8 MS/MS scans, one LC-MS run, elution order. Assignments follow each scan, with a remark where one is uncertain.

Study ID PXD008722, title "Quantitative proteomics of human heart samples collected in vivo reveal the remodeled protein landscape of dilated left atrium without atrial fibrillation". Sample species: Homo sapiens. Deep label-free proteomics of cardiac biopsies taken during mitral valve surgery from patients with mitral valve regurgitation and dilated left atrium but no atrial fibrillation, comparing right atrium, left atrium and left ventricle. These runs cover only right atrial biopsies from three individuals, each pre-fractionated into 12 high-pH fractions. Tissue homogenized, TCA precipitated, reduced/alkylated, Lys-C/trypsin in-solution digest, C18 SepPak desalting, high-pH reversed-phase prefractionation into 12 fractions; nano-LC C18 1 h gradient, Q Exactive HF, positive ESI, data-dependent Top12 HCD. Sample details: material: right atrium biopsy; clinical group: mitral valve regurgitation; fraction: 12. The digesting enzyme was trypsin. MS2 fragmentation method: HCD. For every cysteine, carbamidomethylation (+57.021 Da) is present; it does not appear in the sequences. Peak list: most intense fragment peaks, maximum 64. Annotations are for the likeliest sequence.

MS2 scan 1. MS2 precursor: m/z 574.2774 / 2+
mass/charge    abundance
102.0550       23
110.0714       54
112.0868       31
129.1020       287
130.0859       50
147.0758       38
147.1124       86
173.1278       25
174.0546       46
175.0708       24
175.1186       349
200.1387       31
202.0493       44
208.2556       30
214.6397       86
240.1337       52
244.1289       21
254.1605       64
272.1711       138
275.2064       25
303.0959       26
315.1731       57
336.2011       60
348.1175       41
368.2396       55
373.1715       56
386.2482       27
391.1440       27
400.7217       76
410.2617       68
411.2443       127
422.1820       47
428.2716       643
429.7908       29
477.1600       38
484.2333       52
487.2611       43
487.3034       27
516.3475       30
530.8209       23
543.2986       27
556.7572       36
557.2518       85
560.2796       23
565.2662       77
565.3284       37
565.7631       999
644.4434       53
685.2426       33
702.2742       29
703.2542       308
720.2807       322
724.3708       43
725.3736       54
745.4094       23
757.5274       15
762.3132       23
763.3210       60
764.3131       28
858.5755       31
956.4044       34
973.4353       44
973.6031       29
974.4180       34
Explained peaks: 175.1186 is y1 +R | 428.2716 is y3 +PR | 543.2986 is y4 +D | 336.2011 is y5^2 +K | 400.7217 is y6^2 +E | 348.1175 is b2 +W[Dioxidation]E | 477.1600 is b3 +E | 720.2807 is b5 +KD | 973.4353 is b7 +PR | 410.2617 is y3-18 | 411.2443 is y3-17 | 702.2742 is b5-18 | 703.2542 is b5-17 | 956.4044 is b7-17 | 565.2662 is p-18^2 | 565.7631 is p-17^2 | 244.1289 is internal KD | 254.1605 is internal PR | 373.1715 is internal EKD | 102.0550 is imm(E) | 112.0868 is imm(R-17)
Peptide call: W[Dioxidation]EEKDPRR
P(correct): 90%
Could also be: none close
PTMs: dioxidation on W1 | Precursor mass error: -1.3 ppm | Bond coverage: 5 of 7 | Order taken from the database: W1-E2, P6-R7

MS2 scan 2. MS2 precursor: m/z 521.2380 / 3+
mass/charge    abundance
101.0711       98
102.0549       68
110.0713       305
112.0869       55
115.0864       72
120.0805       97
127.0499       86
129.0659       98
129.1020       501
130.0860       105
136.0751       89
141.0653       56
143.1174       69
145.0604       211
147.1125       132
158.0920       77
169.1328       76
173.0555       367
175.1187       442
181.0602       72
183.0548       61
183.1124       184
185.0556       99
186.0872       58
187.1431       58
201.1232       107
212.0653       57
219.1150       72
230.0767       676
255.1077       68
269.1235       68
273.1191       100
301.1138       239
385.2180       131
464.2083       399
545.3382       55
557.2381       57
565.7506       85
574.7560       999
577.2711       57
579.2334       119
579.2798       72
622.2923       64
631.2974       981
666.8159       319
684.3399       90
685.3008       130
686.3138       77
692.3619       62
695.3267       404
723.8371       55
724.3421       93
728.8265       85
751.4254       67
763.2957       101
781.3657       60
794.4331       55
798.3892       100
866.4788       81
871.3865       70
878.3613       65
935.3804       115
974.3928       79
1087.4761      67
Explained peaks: 175.1187 is y1 +R | 464.2083 is y4 +SSD | 579.2334 is y5 +D | 878.3613 is y7 +PW[Oxidation] | 935.3804 is y8 +G | 574.7560 is y10^2 +GR | 631.2974 is y11^2 +L | 666.8159 is y12^2 +A | 695.3267 is y13^2 +G | 723.8371 is y14^2 +G | 173.0555 is b2 +DG | 230.0767 is b3 +G | 301.1138 is b4 +A | 684.3399 is b8 | 158.0920 is y1-17 | 273.1191 is y2-17 | 763.2957 is y6-18 | 565.7506 is y10-18^2 | 622.2923 is y11-18^2 | 212.0653 is b3-18 | 145.0604 is a2 | 101.0711 is internal GA-28 | 129.0659 is internal GA | 186.0872 is internal GGA | 112.0869 is imm(R-17) | 724.3421 is y14^2 iso1
Peptide call: DGGALGRGPW[Oxidation]DSSDR
P(correct): 70%
Could also be: none close

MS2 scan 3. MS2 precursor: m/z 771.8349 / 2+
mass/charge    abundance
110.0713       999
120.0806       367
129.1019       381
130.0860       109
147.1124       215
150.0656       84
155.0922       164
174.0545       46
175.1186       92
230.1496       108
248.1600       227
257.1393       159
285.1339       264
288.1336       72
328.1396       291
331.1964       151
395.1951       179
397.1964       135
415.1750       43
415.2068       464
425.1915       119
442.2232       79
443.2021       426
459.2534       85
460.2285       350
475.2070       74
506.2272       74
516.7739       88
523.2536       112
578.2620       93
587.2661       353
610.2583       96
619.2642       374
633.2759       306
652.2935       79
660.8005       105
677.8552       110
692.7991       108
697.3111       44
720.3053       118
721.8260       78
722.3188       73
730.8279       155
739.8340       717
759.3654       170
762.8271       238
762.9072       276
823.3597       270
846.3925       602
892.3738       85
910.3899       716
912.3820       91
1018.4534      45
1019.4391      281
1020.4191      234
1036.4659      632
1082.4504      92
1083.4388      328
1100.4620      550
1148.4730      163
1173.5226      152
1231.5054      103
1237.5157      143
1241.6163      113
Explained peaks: 147.1124 is y1 +K | 248.1600 is y2 +T | 395.1951 is y3 +M[Oxidation] | 523.2536 is y4 +Q | 652.2935 is y5 +E | 823.3597 is y7 +GN | 910.3899 is y8 +S | 1100.4620 is y9 +W[Trp->Kynurenin] | 1237.5157 is y10 +H | 619.2642 is y10^2 | 692.7991 is y11^2 +F | 443.2021 is b4 | 633.2759 is b5 +W[Trp->Kynurenin] | 720.3053 is b6 +S | 1020.4191 is b9 +GNE | 1148.4730 is b10 +Q | 129.1019 is y1-18 | 130.0860 is y1-17 | 230.1496 is y2-18 | 331.1964 is y3-64 | 459.2534 is y4-64 | 506.2272 is y4-17 | 759.3654 is y7-64 | 846.3925 is y8-64 | 892.3738 is y8-18 | 1036.4659 is y9-64 | 1082.4504 is y9-18 | 1083.4388 is y9-17 | 1173.5226 is y10-64 | 587.2661 is y10-64^2 | 610.2583 is y10-18^2 | 660.8005 is y11-64^2 | 288.1336 is b3-18 | 425.1915 is b4-18 | 1231.5054 is b11-64 | 415.2068 is a4 | 739.8340 is p-64^2 | 762.8271 is p-18^2 | 257.1393 is internal FH-28 | 285.1339 is internal FH | 328.1396 is internal HW[Trp->Kynurenin] | 475.2070 is internal FHW[Trp->Kynurenin] | 110.0713 is imm(H) | 120.0806 is imm(F)
Peptide call: GTFHW[Trp->Kynurenin]SGNEQM[Oxidation]TK
P(correct): 90%
Could also be: none close
PTMs: oxidation to kynurenine on W5 and oxidation on M11 | Precursor mass error: -1.1 ppm | Bond coverage: 10 of 12 | Order taken from the database: G1-T2, G7-N8

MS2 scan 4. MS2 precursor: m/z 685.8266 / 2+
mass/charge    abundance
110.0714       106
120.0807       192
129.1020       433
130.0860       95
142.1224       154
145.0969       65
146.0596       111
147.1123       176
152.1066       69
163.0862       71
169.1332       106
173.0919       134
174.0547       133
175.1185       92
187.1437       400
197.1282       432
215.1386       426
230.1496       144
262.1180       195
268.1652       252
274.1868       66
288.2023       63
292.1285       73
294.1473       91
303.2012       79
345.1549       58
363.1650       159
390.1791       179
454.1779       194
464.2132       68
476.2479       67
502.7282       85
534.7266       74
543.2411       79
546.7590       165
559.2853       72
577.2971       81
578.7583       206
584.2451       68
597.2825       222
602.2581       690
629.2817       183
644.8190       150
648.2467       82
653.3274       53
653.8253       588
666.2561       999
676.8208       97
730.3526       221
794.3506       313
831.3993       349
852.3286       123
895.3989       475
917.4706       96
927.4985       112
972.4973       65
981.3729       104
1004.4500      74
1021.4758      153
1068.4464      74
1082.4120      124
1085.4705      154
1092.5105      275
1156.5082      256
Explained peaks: 147.1123 is y1 +K | 294.1473 is y2 +M[Oxidation] | 454.1779 is y3 +C | 666.2561 is y5 +PD | 794.3506 is y6 +K | 895.3989 is y7 +T | 1085.4705 is y8 +W[Trp->Kynurenin] | 543.2411 is y8^2 | 1156.5082 is y9 +A | 578.7583 is y9^2 | 629.2817 is y10^2 +T | 215.1386 is b2 +LT | 476.2479 is b4 +AW[Trp->Kynurenin] | 577.2971 is b5 +T | 917.4706 is b8 +KPD | 129.1020 is y1-18 | 130.0860 is y1-17 | 230.1496 is y2-64 | 390.1791 is y3-64 | 602.2581 is y5-64 | 648.2467 is y5-18 | 730.3526 is y6-64 | 831.3993 is y7-64 | 1021.4758 is y8-64 | 1068.4464 is y8-17 | 534.7266 is y8-17^2 | 1092.5105 is y9-64 | 546.7590 is y9-64^2 | 597.2825 is y10-64^2 | 197.1282 is b2-18 | 268.1652 is b3-18 | 559.2853 is b5-18 | 187.1437 is a2 | 653.8253 is p-64^2 | 676.8208 is p-18^2 | 145.0969 is internal TA-28 | 173.0919 is internal TA | 262.1180 is internal AW[Trp->Kynurenin] | 292.1285 is internal W[Trp->Kynurenin]T | 345.1549 is internal TAW[Trp->Kynurenin]-18 | 363.1650 is internal TAW[Trp->Kynurenin] | 464.2132 is internal TAW[Trp->Kynurenin]T
Peptide call: LTAW[Trp->Kynurenin]TKPDCM[Oxidation]K
P(correct): 90%
Could also be: none close
PTMs: oxidation to kynurenine on W4 and oxidation on M10 | Precursor mass error: +1.2 ppm | Bond coverage: 9 of 10 | Order taken from the database: P7-D8

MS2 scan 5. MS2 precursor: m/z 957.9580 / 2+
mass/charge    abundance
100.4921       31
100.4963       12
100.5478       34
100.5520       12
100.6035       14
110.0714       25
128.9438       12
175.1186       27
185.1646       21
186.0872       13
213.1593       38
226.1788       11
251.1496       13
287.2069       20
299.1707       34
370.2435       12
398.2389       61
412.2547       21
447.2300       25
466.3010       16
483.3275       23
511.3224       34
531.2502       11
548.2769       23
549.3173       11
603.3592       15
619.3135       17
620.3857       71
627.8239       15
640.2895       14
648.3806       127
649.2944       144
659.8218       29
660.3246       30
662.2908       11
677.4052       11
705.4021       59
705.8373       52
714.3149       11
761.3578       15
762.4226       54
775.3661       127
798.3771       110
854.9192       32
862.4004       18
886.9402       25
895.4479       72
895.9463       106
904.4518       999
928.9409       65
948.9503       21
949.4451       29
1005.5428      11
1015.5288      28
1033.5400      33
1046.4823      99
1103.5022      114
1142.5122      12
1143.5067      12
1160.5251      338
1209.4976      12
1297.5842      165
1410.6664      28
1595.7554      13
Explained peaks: 175.1186 is y1 +R | 447.2300 is y4 +GTN | 548.2769 is y5 +T | 619.3135 is y6 +A | 213.1593 is b2 +VL | 398.2389 is b4 +GQ | 511.3224 is b5 +L | 648.3806 is b6 +H | 705.4021 is b7 +G | 762.4226 is b8 +G | 531.2502 is y5-17 | 640.2895 is b13-17^2 | 185.1646 is a2 | 370.2435 is a4 | 483.3275 is a5 | 620.3857 is a6 | 677.4052 is a7 | 948.9503 is p-18^2 | 949.4451 is p-17^2 | 110.0714 is imm(H)
Peptide call: VLGQLHGGP[Oxidation]SSCSATGTNR
P(correct): 30%
Could also be: none close

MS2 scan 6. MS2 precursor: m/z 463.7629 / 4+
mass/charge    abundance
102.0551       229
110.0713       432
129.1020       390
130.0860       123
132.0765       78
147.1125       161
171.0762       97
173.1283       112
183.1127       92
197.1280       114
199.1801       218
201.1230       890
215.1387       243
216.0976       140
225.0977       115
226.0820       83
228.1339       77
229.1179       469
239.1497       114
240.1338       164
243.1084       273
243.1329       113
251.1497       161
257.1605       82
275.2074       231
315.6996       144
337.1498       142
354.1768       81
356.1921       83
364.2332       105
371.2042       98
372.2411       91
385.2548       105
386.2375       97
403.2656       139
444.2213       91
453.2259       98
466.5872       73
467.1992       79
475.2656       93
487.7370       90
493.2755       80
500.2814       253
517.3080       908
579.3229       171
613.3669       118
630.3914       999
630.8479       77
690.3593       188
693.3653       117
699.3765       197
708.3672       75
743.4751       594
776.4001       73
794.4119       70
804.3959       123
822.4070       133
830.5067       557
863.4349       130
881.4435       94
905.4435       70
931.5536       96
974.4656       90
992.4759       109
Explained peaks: 147.1125 is y1 +K | 275.2074 is y2 +K | 403.2656 is y3 +Q | 517.3080 is y4 +N | 630.3914 is y5 +I | 315.6996 is y5^2 | 743.4751 is y6 +L | 372.2411 is y6^2 | 830.5067 is y7 +S | 931.5536 is y8 +T | 630.8479 is y11^2 +SQN | 699.3765 is y12^2 +H | 466.5872 is y12^3 | 229.1179 is b2 +VQ[Deamidated] | 129.1020 is y1-18 | 130.0860 is y1-17 | 385.2548 is y3-18 | 386.2375 is y3-17 | 500.2814 is y4-17 | 613.3669 is y5-17 | 201.1230 is a2 | 215.1387 is internal Q[Deamidated]L-28 | 216.0976 is internal SQ | 225.0977 is internal HS | 228.1339 is internal IN | 243.1084 is internal QN | 243.1329 is internal Q[Deamidated]L | 251.1497 is internal LH | 257.1605 is internal QK | 356.1921 is internal INQ | 364.2332 is internal LLH | 371.2042 is internal NQK | 467.1992 is internal HSQN | 493.2755 is internal Q[Deamidated]LLH | 110.0713 is imm(H)
Peptide call: VQ[Deamidated]LLHSQNTSLINQKK
P(correct): 98%
Could also be: none close
PTMs: deamidation on Q2 | Precursor mass error: +0.6 ppm | Bond coverage: 11 of 15 | Order taken from the database: V1-Q2, S6-N8

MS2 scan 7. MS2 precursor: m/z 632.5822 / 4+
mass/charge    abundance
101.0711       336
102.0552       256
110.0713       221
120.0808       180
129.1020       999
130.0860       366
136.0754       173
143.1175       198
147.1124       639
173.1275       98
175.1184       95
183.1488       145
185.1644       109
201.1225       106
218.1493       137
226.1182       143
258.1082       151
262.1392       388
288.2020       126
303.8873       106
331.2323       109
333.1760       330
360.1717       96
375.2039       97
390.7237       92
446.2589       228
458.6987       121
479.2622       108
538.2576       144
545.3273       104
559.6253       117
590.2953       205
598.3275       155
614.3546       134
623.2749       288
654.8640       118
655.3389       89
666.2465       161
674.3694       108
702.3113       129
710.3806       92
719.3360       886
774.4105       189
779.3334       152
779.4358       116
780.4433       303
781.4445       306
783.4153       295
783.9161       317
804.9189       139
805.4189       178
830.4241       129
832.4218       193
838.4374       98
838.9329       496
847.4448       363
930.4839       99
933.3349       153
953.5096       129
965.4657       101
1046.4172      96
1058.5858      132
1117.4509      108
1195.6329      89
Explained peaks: 147.1124 is y1 +K | 262.1392 is y2 +D | 333.1760 is y3 +A | 446.2589 is y4 +I | 545.3273 is y5 +V | 674.3694 is y6 +E | 930.4839 is y8 +QQ | 1058.5858 is y9 +K | 1195.6329 is y10 +H | 598.3275 is y10^2 | 654.8640 is y11^2 +L | 783.4153 is y13^2 +EQ | 847.4448 is y14^2 +Q | 375.2039 is b3 +KVM[Oxidation] | 590.2953 is b5 +SQ | 719.3360 is b6 +E | 360.1717 is b6^2 | 832.4218 is b7 +I | 129.1020 is y1-18 | 130.0860 is y1-17 | 710.3806 is y12-17^2 | 774.4105 is y13-18^2 | 838.4374 is y14-18^2 | 838.9329 is y14-17^2 | 655.3389 is b6-64 | 702.3113 is b6-17 | 258.1082 is internal QE | 101.0711 is imm(Q) | 102.0552 is imm(E) | 110.0713 is imm(H) | 783.9161 is y13^2 iso1
Peptide call: KVM[Oxidation]SQEIQEQLHKQQEVIADK picked at isotope +2
P(correct): 99%
Could also be: none close
PTMs: oxidation on M3 | Bond coverage: 15 of 20 | Order taken from the database: K1-M3, S4-Q5, E9-Q10

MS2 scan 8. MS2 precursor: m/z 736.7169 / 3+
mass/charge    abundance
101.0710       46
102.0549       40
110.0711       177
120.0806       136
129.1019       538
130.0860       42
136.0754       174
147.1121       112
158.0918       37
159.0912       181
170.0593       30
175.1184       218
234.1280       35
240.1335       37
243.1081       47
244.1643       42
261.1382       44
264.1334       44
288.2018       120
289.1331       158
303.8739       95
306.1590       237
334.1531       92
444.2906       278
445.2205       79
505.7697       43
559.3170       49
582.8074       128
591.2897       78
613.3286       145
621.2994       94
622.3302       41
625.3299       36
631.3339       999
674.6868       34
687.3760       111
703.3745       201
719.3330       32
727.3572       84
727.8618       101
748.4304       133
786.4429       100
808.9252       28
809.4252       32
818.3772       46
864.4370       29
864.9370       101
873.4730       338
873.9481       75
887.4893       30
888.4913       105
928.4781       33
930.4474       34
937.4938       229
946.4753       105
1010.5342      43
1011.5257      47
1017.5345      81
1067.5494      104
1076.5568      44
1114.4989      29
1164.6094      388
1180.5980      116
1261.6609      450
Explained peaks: 175.1184 is y1 +R | 288.2018 is y2 +L | 444.2906 is y4 +GV | 559.3170 is y5 +D | 687.3760 is y6 +Q | 786.4429 is y7 +V | 873.4730 is y8 +S | 1010.5342 is y9 +H | 505.7697 is y9^2 | 1067.5494 is y10 +G | 1164.6094 is y11 +P | 582.8074 is y11^2 | 1261.6609 is y12 +P | 631.3339 is y12^2 | 808.9252 is y16^2 | 937.4938 is y18^2 +KE | 625.3299 is y18^3 | 334.1531 is b2 +WF | 591.2897 is b4 +KE | 946.4753 is b8 | 158.0918 is y1-17 | 622.3302 is y12-18^2 | 864.4370 is y17-18^2 | 864.9370 is y17-17^2 | 445.2205 is b3-17 | 306.1590 is a2 | 243.1081 is internal GGQ | 101.0710 is imm(Q) | 102.0549 is imm(E) | 110.0711 is imm(H) | 120.0806 is imm(F) | 159.0912 is imm(W) | 809.4252 is y16^2 iso1
Peptide call: WFKEGGQLPPGHSVQDGVLR picked at isotope +1
P(correct): 99%
Could also be: none close
PTMs: none | Bond coverage: 13 of 19 | Order taken from the database: W1-F2, K3-E4, G5-L8, G17-V18